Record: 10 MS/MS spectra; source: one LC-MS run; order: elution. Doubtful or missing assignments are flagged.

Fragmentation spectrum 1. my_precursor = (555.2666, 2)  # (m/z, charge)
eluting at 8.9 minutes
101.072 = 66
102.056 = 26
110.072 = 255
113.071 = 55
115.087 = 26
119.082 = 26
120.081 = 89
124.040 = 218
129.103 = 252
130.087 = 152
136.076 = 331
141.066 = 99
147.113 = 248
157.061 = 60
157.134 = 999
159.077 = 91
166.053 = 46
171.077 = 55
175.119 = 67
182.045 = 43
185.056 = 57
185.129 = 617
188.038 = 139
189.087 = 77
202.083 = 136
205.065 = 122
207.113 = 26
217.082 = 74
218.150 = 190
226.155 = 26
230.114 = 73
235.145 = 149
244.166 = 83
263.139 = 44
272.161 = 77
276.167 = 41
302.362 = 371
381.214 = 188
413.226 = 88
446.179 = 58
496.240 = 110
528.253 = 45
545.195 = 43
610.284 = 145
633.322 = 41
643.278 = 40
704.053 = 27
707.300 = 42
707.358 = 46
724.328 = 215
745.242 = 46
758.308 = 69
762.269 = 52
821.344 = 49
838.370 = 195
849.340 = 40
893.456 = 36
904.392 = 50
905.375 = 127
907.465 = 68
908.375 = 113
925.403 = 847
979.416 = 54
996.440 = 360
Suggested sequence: LASNNNDYAK
Estimated confidence: 0.99
Other possibilities: none
Assigned peaks: 129.103 y1-H2O, 130.087 y1-NH3, 136.076 imm. Y, 141.066 internal AS-H2O, 147.113 y1, 157.134 a2, 159.077 internal AS, 185.129 b2, 202.083 internal SN, 218.150 y2, 244.166 a3, 272.161 b3, 381.214 y3, 496.240 y4, 610.284 y5, 707.300 y6-NH3, 724.328 y6, 821.344 y7-NH3, 838.370 y7, 908.375 y8-NH3, 925.403 y8, 979.416 y9-NH3, 996.440 y9

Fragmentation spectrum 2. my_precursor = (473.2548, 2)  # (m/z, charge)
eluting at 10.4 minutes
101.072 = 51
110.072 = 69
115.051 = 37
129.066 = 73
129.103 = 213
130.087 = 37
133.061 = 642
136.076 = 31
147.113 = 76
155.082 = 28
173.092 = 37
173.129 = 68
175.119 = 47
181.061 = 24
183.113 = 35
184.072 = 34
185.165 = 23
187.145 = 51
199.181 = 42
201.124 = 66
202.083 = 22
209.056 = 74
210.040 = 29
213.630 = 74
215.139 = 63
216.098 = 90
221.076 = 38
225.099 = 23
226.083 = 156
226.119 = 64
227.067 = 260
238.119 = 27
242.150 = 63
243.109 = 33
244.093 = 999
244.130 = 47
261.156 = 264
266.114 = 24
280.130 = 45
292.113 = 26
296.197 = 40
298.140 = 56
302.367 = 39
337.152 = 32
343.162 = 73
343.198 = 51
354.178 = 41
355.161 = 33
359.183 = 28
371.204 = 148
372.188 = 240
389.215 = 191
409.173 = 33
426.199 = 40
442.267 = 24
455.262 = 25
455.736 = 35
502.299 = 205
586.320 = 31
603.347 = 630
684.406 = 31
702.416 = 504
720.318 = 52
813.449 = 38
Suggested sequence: DQVTIQNK
Estimated confidence: 0.99
Other possibilities: none
Assigned peaks: 101.072 imm. Q, 129.103 y1-H2O, 130.087 y1-NH3, 147.113 y1, 173.129 internal VT-CO, 183.113 internal VT-H2O, 187.145 internal TI-CO, 201.124 internal VT, 215.139 internal TI, 216.098 a2, 226.083 b2-H2O, 227.067 b2-NH3, 242.150 internal IQ, 243.109 internal QN, 244.093 b2, 244.130 y2-NH3, 261.156 y2, 343.162 b3, 343.198 y6-NH3++, 371.204 y3-H2O, 372.188 y3-NH3, 389.215 y3, 426.199 b4-H2O, 442.267 internal QVTI, 502.299 y4, 586.320 y5-NH3, 603.347 y5, 684.406 y6-H2O, 702.416 y6, 813.449 y7-NH3

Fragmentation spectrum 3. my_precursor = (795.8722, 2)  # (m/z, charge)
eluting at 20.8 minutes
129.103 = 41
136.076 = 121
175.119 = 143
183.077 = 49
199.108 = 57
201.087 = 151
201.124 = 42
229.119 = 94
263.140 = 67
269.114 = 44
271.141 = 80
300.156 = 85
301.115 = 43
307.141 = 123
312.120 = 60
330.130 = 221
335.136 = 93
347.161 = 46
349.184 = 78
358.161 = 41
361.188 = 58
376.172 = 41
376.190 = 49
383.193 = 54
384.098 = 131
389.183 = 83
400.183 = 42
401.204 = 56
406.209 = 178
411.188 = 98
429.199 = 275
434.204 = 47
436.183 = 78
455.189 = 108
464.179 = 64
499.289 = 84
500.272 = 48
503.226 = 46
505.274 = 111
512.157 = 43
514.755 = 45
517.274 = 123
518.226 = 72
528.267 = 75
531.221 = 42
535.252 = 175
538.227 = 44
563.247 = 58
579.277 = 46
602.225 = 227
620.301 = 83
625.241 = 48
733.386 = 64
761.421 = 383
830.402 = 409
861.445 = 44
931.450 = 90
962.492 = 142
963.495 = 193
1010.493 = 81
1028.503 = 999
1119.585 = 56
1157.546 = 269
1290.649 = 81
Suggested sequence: no reliable match

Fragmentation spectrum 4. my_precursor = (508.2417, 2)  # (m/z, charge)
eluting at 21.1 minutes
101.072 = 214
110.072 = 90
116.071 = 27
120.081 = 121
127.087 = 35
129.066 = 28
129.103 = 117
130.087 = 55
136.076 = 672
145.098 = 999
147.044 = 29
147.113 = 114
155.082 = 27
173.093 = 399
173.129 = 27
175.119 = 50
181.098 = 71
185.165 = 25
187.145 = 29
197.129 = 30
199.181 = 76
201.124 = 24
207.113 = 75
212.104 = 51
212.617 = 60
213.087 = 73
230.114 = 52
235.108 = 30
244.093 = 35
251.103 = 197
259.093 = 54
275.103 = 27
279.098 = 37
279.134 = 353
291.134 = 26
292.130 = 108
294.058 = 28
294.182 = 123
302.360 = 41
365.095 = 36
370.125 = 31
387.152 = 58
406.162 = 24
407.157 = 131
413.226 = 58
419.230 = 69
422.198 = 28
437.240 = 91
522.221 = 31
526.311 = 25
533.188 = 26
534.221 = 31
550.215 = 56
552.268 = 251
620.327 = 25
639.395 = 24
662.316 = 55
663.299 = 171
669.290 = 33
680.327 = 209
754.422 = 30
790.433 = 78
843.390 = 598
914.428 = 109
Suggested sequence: TAYQDE(me)FK
Estimated confidence: 0.90
Other possibilities: none
Assigned peaks: 101.072 imm. Q, 120.081 imm. F, 129.103 y1-H2O, 130.087 y1-NH3, 136.076 imm. Y, 145.098 a2, 147.113 y1, 155.082 b2-H2O, 173.093 b2, 207.113 internal AY-CO, 235.108 internal AY, 244.093 internal QD, 259.093 internal DE(me), 291.134 internal E(me)F, 292.130 internal YQ, 294.182 y2, 387.152 internal QDE(me), 406.162 internal DE(me)F, 407.157 internal YQD, 419.230 y3-H2O, 422.198 y6++, 437.240 y3, 534.221 internal QDE(me)F, 550.215 internal YQDE(me), 552.268 y4, 662.316 y5-H2O, 663.299 y5-NH3, 680.327 y5, 843.390 y6, 914.428 y7

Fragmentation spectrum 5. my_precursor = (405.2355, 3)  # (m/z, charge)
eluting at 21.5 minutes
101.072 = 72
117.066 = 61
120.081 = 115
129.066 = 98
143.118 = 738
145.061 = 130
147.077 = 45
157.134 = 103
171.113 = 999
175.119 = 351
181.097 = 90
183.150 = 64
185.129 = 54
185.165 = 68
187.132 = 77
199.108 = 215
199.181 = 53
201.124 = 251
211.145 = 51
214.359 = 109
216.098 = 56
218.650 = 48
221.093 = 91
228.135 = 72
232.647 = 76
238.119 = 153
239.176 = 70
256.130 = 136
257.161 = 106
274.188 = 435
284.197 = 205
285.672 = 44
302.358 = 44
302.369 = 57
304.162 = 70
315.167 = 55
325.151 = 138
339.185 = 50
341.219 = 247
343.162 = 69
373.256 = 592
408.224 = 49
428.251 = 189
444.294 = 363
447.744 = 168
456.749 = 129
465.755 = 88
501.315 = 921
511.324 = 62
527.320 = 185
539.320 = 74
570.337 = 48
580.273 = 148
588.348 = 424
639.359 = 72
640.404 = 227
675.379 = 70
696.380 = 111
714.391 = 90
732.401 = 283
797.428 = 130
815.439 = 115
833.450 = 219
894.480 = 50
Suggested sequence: VALPTGSSGAVVR
Estimated confidence: 0.99
Other possibilities: none
Assigned peaks: 101.072 internal GA-CO, 117.066 internal GS-CO, 129.066 internal GA, 143.118 a2, 145.061 internal GS, 157.134 internal AL-CO, 171.113 b2, 175.119 y1, 181.097 internal PT-H2O, 183.150 internal LP-CO, 185.129 internal AL, 187.132 y3++, 199.108 internal PT, 211.145 internal LP, 216.098 internal SGA, 228.135 internal GAV, 238.119 internal PTG-H2O, 256.130 internal PTG, 257.161 y2-NH3, 274.188 y2, 284.197 b3, 285.672 y6-H2O++, 315.167 internal SGAV, 343.162 internal PTGS, 373.256 y3, 408.224 y9-H2O++, 444.294 y4, 456.749 y10-H2O++, 465.755 y10++, 501.315 y5, 511.324 a6, 539.320 b6, 570.337 y6-H2O, 588.348 y6, 675.379 y7, 714.391 y8-H2O, 732.401 y8, 815.439 y9-H2O, 833.450 y9

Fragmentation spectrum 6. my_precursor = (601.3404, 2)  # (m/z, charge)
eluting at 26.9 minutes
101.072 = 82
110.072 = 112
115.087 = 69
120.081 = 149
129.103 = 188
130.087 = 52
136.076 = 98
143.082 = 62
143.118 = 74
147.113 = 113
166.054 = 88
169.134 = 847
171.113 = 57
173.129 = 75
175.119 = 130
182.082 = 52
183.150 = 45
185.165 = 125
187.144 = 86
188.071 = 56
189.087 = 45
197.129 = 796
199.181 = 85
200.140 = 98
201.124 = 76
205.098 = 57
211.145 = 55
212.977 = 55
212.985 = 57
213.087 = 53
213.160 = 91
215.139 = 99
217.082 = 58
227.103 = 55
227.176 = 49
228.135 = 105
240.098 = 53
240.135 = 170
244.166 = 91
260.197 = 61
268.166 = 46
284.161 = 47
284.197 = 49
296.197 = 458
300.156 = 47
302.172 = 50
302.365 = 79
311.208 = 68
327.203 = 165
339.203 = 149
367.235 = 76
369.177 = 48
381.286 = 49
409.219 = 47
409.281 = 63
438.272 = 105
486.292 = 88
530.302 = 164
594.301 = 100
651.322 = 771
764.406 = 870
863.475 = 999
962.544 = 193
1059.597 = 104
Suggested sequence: AAPVVIGNASFR
Estimated confidence: 0.99
Other possibilities: none
Assigned peaks: 115.087 a2, 120.081 imm. F, 143.082 b2, 143.118 internal IG-CO, 169.134 internal PV-CO, 171.113 internal IG, 175.119 y1, 185.165 internal VI-CO, 197.129 internal PV, 213.160 internal VI, 240.135 b3, 268.166 internal APV, 296.197 internal PVV, 311.208 a4, 339.203 b4, 367.235 internal APVV, 409.219 y3, 409.281 internal PVVI, 438.272 b5, 530.302 y10++, 594.301 y5, 651.322 y6, 764.406 y7, 863.475 y8, 962.544 y9, 1059.597 y10

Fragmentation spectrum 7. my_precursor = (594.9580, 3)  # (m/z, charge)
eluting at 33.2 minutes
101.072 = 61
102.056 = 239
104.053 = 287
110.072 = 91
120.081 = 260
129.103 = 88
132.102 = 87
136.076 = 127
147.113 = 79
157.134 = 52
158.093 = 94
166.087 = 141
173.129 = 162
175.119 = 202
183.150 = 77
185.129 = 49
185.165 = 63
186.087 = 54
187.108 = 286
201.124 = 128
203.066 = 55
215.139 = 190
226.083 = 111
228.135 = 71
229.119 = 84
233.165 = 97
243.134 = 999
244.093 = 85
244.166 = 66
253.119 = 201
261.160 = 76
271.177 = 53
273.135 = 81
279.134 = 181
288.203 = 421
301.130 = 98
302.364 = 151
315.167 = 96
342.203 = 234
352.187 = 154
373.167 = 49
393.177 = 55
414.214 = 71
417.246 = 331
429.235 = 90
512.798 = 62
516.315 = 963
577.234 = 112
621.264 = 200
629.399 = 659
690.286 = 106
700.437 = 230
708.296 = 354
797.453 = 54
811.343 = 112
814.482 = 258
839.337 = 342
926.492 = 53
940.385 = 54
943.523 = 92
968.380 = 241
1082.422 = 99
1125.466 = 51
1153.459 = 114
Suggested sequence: FRDSDSMENALVELR isolated at M+1
Estimated confidence: 0.99
Other possibilities: none
Assigned peaks: 102.056 imm. E, 104.053 imm. M, 120.081 imm. F, 157.134 internal AL-CO, 158.093 y1-NH3, 175.119 y1, 185.129 internal AL, 186.087 internal NA, 201.124 internal VE-CO, 203.066 internal DS, 215.139 internal EL-CO, 226.083 internal EN-H2O, 229.119 internal VE, 243.134 internal EL, 244.093 internal EN, 271.177 y2-NH3, 288.203 y2, 342.203 internal LVE, 417.246 y3, 516.315 y4, 577.234 b10++, 621.264 b5, 629.399 y5, 690.286 b6-H2O, 700.437 y6, 708.296 b6, 797.453 y7-NH3, 811.343 a7, 814.482 y7, 839.337 b7, 926.492 y8-NH3, 940.385 a8, 943.523 y8, 968.380 b8, 1082.422 b9, 1125.466 a10, 1153.459 b10

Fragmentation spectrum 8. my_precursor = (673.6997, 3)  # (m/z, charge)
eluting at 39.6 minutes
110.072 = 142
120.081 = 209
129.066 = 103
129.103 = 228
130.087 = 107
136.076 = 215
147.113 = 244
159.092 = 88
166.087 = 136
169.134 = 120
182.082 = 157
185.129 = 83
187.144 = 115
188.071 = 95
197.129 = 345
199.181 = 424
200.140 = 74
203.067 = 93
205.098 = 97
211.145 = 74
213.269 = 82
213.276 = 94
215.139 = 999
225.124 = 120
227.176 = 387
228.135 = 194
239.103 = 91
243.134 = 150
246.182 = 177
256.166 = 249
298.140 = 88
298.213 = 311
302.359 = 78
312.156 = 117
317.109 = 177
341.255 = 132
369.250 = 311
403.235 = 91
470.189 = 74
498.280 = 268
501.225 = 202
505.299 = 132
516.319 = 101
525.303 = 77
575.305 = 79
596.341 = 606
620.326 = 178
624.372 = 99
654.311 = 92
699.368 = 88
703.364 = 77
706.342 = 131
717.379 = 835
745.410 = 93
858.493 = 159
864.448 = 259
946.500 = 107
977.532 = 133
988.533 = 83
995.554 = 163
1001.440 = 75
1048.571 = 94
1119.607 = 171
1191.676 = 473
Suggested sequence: EISDNLGVPVHLNIE(me)EVK
Estimated confidence: 0.20
Other possibilities: EISDNLGVPVHLNIEE(me)VK - 0.20; something unlisted - 0.60
The site of the modification is ambiguous.
Assigned peaks, taking the likeliest candidate: 110.072 imm. H, 129.103 y1-H2O, 130.087 y1-NH3, 147.113 y1, 215.139 a2, 225.124 b2-H2O, 243.134 b2, 246.182 y2, 312.156 b3-H2O, 317.109 internal SDN, 498.280 y8++, 596.341 y10++, 654.311 b6-H2O, 745.410 y6, 858.493 y7, 995.554 y8, 1191.676 y10

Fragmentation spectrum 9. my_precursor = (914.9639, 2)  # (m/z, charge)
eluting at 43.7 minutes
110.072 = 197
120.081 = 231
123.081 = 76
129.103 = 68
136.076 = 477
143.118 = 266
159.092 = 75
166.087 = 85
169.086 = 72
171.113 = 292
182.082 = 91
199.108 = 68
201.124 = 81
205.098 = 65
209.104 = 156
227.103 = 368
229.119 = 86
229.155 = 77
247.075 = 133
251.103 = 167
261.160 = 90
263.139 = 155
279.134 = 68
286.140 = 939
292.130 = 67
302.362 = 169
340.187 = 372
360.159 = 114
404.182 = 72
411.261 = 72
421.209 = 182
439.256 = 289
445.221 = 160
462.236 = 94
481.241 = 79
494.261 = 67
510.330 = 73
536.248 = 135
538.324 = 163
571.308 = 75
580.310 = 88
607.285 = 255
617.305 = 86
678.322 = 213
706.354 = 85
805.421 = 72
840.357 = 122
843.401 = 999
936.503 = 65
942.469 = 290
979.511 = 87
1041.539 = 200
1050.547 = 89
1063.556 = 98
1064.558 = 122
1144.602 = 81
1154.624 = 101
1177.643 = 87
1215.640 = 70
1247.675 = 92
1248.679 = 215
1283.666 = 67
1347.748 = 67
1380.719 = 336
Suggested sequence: GIDYPEIVVPETAHAAF
Estimated confidence: 0.99
Other possibilities: none
Assigned peaks: 110.072 imm. H, 120.081 imm. F, 136.076 imm. Y, 143.118 a2, 166.087 y1, 171.113 b2, 199.108 internal PE-CO, 201.124 internal ID-CO, 209.104 internal AH, 227.103 internal PE, 229.119 internal ID, 286.140 b3, 340.187 internal PEI, 439.256 internal PEIV, 445.221 y4, 536.248 internal PETAH, 538.324 internal PEIVV, 607.285 internal PETAHA, 617.305 y6, 843.401 y8, 942.469 y9, 1041.539 y10, 1154.624 y11, 1283.666 y12, 1380.719 y13

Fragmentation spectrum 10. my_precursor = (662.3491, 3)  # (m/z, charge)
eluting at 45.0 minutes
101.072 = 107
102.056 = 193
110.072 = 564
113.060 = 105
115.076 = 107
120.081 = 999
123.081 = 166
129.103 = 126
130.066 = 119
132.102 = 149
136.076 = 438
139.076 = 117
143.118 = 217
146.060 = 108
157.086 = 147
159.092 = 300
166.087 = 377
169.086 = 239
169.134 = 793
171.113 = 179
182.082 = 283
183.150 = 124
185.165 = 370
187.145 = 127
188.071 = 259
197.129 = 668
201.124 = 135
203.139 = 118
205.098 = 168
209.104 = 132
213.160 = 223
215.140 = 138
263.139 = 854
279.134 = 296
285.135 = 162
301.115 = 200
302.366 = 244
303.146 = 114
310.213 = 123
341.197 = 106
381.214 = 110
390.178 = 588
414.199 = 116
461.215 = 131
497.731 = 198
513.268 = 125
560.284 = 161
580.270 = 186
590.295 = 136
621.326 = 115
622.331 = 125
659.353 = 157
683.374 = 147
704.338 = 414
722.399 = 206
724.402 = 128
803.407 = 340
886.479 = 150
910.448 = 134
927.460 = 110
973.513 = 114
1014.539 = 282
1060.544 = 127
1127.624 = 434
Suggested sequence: QINNAEYIALSKEEFSK isolated at M+1
Estimated confidence: 0.35
Other possibilities: something unlisted - 0.65
Assigned peaks: 101.072 a1, 102.056 imm. E, 120.081 imm. F, 129.103 y1-H2O, 136.076 imm. Y, 381.214 y3, 910.448 b16-H2O++

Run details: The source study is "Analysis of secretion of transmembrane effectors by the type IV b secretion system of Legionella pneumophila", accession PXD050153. Species sampled: Legionella pneumophila. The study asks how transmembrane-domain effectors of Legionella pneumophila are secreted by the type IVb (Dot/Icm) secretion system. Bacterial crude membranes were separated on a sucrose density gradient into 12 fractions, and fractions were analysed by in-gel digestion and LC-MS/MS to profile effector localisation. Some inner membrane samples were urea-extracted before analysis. The peptides come from proteins digested with trypsin. Instrument and fragmentation method: Q Exactive, HCD.